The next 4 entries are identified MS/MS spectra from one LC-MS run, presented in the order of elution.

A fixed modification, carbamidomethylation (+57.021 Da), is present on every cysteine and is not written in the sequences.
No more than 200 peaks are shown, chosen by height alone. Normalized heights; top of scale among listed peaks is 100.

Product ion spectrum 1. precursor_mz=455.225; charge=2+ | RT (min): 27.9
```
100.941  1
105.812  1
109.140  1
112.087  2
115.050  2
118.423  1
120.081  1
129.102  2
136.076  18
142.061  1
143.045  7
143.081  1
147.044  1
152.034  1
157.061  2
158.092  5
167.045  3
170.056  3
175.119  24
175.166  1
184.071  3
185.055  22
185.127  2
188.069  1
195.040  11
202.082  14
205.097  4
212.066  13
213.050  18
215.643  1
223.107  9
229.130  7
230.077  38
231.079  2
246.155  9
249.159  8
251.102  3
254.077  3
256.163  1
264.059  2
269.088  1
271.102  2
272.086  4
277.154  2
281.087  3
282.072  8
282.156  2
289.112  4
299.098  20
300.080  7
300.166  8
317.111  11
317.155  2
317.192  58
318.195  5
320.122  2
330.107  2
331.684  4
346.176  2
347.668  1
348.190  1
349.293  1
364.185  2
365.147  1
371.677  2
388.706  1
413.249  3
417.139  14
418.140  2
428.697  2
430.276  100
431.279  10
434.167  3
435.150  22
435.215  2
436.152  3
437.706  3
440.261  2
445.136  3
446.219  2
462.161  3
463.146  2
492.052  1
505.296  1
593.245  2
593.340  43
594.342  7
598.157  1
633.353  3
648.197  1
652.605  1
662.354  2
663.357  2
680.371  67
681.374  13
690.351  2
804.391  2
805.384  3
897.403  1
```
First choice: DNSYIAAR, probability 99%
Mods: none
Elemental formula: C38H60N12O14
Bond coverage: 6 of 7
Peak identities:
* 430.276 = y4
* 680.371 = y6
* 317.192 = y3
* 593.340 = y5
* 230.077 = b2
* 175.119 = y1
* 299.098 = b3-H2O
* 136.076 = Imm-Y
* 213.050 = b2-NH3
* 202.082 = a2
* 681.374 = y6 iso1
* 212.066 = b2-H2O
* 317.111 = b3
* 431.279 = y4 iso1
* 223.107 = internal SY-CO
* 246.155 = y2
* 300.166 = y3-NH3
* 249.159 = internal YI-CO
* 594.342 = y5 iso1
* 300.080 = b3-NH3
* 229.130 = y2-NH3
* 158.092 = y1-NH3
* 318.195 = y3 iso1
* 289.112 = a3
* 331.684 = y6-H2O++
* 462.161 = b4-H2O
* 413.249 = y4-NH3
* 251.102 = internal SY
* 277.154 = internal YI
* 662.354 = y6-H2O
* 185.127 = internal IA
* 463.146 = b4-NH3
* 364.185 = internal SYI
* 112.087 = Imm-R-NH3
* 446.219 = parent-H2O++
* 231.079 = b2 iso1
* 346.176 = internal SYI-H2O
* 256.163 = internal IAA
* 215.643 = y4++
* 365.147 = internal NSY
* 388.706 = y7-H2O++
* 143.081 = internal AA
* 348.190 = internal YIA

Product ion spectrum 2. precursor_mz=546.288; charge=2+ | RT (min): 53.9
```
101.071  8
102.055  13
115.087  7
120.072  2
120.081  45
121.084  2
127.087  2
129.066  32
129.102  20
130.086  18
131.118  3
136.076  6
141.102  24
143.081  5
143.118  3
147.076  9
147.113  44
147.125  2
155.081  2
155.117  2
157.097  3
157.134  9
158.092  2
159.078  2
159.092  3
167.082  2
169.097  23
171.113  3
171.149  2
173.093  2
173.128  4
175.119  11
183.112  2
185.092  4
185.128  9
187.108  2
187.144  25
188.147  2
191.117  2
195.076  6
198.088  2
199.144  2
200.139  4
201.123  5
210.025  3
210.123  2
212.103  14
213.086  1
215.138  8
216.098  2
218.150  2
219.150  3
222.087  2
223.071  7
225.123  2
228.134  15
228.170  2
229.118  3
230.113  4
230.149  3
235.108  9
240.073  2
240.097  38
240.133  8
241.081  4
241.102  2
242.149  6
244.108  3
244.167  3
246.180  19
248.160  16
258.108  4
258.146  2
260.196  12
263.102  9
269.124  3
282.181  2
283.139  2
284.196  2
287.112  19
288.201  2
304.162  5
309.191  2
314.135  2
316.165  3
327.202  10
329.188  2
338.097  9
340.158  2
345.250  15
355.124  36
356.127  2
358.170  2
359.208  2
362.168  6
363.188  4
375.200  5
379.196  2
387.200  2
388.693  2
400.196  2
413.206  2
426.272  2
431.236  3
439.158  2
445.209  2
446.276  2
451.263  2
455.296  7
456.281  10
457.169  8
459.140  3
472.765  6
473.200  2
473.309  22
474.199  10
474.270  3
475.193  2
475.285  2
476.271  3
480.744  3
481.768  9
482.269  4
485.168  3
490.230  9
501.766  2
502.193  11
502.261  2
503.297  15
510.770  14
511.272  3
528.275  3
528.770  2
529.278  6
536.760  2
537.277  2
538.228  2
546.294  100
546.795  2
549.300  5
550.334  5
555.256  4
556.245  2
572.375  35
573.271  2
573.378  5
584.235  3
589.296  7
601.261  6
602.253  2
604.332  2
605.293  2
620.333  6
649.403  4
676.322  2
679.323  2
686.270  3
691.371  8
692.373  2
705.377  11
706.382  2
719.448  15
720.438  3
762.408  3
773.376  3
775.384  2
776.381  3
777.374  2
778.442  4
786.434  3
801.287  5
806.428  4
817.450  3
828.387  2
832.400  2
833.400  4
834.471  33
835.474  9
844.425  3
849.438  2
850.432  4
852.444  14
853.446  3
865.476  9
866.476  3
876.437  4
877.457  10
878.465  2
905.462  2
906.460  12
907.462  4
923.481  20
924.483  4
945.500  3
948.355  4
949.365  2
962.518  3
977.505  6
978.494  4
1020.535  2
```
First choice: EQDFVQVVK, probability 99%
Mods: none
Elemental formula: C49H78N12O16
Bond coverage: 8 of 8
Protein's organism: Marchantia polymorpha
Peak identities:
* 546.294 = parent++
* 120.081 = Imm-F
* 147.113 = y1
* 240.097 = b2-H2O
* 355.124 = b3-H2O
* 572.375 = y5
* 834.471 = y7
* 473.309 = y4
* 129.102 = y1-H2O
* 246.180 = y2
* 130.086 = y1-NH3
* 719.448 = y6
* 345.250 = y3
* 102.055 = a1
* 502.193 = b4-H2O
* 327.202 = internal VQV
* 456.281 = y4-NH3
* 835.474 = y7 iso1
* 481.768 = y8++
* 490.230 = internal QDFV
* 101.071 = Imm-Q
* 455.296 = y4-H2O
* 601.261 = b5-H2O
* 362.168 = internal DFV
* 472.765 = y8-H2O++
* 573.378 = y5 iso1
* 375.200 = internal FVQ
* 241.081 = b2-NH3
* 258.108 = b2
* 482.269 = y8++ iso1
* 230.113 = a2
* 817.450 = y7-NH3
* 962.518 = y8
* 945.500 = y8-NH3
* 474.270 = internal FVQV
* 828.387 = b7-H2O
* 537.277 = parent-H2O++
* 121.084 = Imm-F iso1
* 228.170 = y2-H2O
* 426.272 = internal VQVV
* 602.253 = b5-NH3
* 241.102 = b2-H2O iso1
* 546.795 = parent++ iso1
* 356.127 = b3-H2O iso1

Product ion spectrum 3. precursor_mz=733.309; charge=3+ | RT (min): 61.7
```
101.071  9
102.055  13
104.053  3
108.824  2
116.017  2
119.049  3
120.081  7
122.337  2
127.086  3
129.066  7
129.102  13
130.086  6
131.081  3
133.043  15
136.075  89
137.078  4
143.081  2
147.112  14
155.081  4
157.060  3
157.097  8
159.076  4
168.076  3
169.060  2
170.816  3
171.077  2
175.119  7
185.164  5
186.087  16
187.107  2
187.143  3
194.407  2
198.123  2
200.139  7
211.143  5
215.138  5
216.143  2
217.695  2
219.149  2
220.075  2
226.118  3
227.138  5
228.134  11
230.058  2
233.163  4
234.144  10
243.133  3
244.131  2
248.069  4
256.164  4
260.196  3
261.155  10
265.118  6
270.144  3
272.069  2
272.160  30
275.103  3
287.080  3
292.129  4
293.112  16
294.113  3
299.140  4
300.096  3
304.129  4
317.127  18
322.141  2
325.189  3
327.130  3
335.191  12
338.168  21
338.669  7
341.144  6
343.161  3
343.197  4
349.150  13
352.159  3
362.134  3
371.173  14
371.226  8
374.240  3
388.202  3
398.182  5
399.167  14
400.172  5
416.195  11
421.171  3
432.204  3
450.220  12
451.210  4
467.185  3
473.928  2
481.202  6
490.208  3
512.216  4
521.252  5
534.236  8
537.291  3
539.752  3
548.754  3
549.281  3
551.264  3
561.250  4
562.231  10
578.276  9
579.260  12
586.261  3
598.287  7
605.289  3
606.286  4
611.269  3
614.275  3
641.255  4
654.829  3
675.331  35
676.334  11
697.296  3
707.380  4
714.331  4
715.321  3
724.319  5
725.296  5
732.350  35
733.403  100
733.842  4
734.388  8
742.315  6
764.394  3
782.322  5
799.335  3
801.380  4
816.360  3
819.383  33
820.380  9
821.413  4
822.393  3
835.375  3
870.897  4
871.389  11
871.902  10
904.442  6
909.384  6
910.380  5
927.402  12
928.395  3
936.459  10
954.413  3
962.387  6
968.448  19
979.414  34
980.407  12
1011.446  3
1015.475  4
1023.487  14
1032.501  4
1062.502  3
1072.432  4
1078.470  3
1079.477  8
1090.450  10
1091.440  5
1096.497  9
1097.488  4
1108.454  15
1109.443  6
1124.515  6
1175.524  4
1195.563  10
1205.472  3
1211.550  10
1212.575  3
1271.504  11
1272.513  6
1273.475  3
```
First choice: QGMVYYGQYECSGPGADTSK, probability 99%
Mods: only the fixed ones
Elemental formula: C93H136N24O34S2
Bond coverage: 17 of 19
Protein's organism: Marchantia polymorpha
Peak identities:
* 136.075 = Imm-Y
* 675.331 = y7
* 979.414 = y10
* 819.383 = y9
* 338.168 = y7++
* 317.127 = b3
* 293.112 = internal YE
* 186.087 = b2
* 133.043 = Imm-C(cam)
* 1108.454 = y11
* 147.112 = y1
* 399.167 = b4-NH3
* 129.102 = y1-H2O
* 349.150 = internal YGQ
* 102.055 = Imm-E
* 450.220 = y4
* 335.191 = y3
* 927.402 = b8
* 579.260 = b5
* 676.334 = y7 iso1
* 1271.504 = y12
* 416.195 = b4
* 1090.450 = b9
* 234.144 = y2
* 562.231 = b5-NH3
* 578.276 = y6
* 820.380 = y9 iso1
* 101.071 = a1
* 129.066 = internal GA
* 338.669 = y7++ iso1
* 481.202 = y10-H2O++
* 742.315 = b6
* 909.384 = b8-H2O
* 1272.513 = y12 iso1
* 341.144 = internal PGAD
* 130.086 = y1-NH3
* 265.118 = internal YE-CO
* 962.387 = y10-NH3
* 725.296 = b6-NH3
* 910.380 = b8-H2O iso1
* 400.172 = b4-NH3 iso1
* 398.182 = b4-H2O
* 521.252 = y5
* 782.322 = b7-NH3
* 801.380 = y9-H2O
* 292.129 = internal QY
* 561.250 = b5-H2O
* 714.331 = y8-H2O
* 299.140 = internal YY-CO
* 155.081 = internal GP
* 137.078 = Imm-Y iso1
* 248.069 = internal CS
* 715.321 = y8-NH3
* 104.053 = Imm-M
* 127.086 = internal GP-CO
* 421.171 = internal QYE
* 551.264 = a5
* 300.096 = b3-NH3
* 226.118 = internal PGA
* 168.076 = b2-H2O
* 432.204 = y4-H2O
* 490.208 = y10++
* 294.113 = internal YE iso1
* 388.202 = a4
* 799.335 = b7
* 275.103 = internal YE-H2O
* 327.130 = internal YY
* 220.075 = internal CS-CO
* 230.058 = internal CS-H2O
* 169.060 = b2-NH3

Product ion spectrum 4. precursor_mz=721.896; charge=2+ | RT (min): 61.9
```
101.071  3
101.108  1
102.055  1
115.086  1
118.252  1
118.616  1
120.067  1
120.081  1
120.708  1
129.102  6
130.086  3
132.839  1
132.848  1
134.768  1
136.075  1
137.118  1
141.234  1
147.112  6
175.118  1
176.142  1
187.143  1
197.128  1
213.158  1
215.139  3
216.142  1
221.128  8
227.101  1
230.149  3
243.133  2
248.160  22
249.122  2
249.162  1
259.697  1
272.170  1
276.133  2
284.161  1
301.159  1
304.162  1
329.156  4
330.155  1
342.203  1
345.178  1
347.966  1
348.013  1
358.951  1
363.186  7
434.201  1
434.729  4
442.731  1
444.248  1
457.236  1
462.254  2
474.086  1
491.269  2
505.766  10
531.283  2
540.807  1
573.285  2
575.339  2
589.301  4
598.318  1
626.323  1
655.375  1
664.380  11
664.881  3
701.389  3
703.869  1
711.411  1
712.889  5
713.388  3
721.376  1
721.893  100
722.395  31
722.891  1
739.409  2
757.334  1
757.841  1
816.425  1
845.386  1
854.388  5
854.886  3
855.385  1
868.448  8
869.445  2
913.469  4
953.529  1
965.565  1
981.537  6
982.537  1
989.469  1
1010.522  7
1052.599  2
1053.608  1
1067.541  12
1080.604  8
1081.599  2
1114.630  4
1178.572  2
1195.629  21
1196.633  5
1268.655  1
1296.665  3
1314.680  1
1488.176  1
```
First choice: DGRPVTIELVDTK, probability 99%
Mods: none
Elemental formula: C62H107N17O22
Bond coverage: 9 of 12
Protein's organism: Marchantia polymorpha
Peak identities:
* 721.893 = parent++
* 722.395 = parent++ iso1
* 248.160 = y2
* 1195.629 = b11
* 664.380 = y12++
* 868.448 = b8
* 1080.604 = b10
* 363.186 = y3
* 147.112 = y1
* 981.537 = b9
* 129.102 = y1-H2O
* 712.889 = parent-H2O++
* 1196.633 = b11 iso1
* 434.729 = b8++
* 329.156 = b3
* 1114.630 = y10
* 1296.665 = b12
* 215.139 = internal TI
* 130.086 = y1-NH3
* 664.881 = y12++ iso1
* 230.149 = y2-H2O
* 713.388 = parent-H2O++ iso1
* 462.254 = y4
* 491.269 = b9++
* 1052.599 = a10
* 739.409 = b7
* 575.339 = y5
* 243.133 = internal IE
* 869.445 = b8 iso1
* 1081.599 = b10 iso1
* 1053.608 = a10 iso1
* 982.537 = b9 iso1
* 345.178 = y3-H2O
* 101.108 = Imm-K
* 213.158 = internal LV
* 626.323 = b6
* 249.162 = y2 iso1
* 540.807 = b10++
* 102.055 = Imm-E
* 598.318 = b11++
* 722.891 = parent++ iso2
* 187.143 = internal TI-CO
* 342.203 = internal ELV
* 655.375 = y12-H2O++
* 711.411 = a7
* 216.142 = internal TI iso1
* 197.128 = internal PV
* 444.248 = y4-H2O
* 301.159 = a3

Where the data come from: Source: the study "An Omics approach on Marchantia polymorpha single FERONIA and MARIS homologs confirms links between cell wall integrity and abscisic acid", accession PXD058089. Sample origin: Marchantia polymorpha. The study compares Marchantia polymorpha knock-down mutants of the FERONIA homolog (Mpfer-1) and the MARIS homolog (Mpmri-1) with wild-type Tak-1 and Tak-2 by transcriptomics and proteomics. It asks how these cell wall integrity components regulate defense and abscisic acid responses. Conditions of this sample: run type: fraction series; material: thallus with rhizoids; pooled conditions: Tak-1, Tak-2, Mpfer-1, Mpmri-1; extract: strong cation exchange fractionation; fraction: SCX fraction 5. Protein cleavage by trypsin. Tandem mass spectra were obtained on Q Exactive Plus by means of HCD fragmentation.